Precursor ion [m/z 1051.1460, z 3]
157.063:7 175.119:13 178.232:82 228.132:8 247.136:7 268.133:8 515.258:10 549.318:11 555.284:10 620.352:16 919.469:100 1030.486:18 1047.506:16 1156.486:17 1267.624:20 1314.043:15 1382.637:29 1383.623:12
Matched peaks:
- 175.12: y1+
- 549.32: y5+
- 620.35: y6+
- 919.47: y9+
- 1047.51: y10+
- 1267.62: y12+
- 1382.64: y13+
- 1030.49: y10-NH3+
- 515.26: y10-H2O++
- 157.06: b2-H2O+
- 555.28: b6-H2O+
Putative peptide: SSPTSLYSADLSSMENVDGYQPSDAGGFIR
Probability correct: 60%
Alternative assignments: none

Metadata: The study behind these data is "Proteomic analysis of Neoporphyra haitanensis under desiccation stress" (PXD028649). Organism of origin: Pyropia haitanensis. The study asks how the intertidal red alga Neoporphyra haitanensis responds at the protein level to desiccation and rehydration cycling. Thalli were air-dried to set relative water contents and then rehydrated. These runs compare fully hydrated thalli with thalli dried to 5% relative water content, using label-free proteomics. Recorded for this sample: material: thalli; treatment: desiccation to 5% relative water content. The protein sample was treated with trypsin for digestion. Spectra were acquired by HCD fragmentation; the instrument was Orbitrap Fusion Lumos.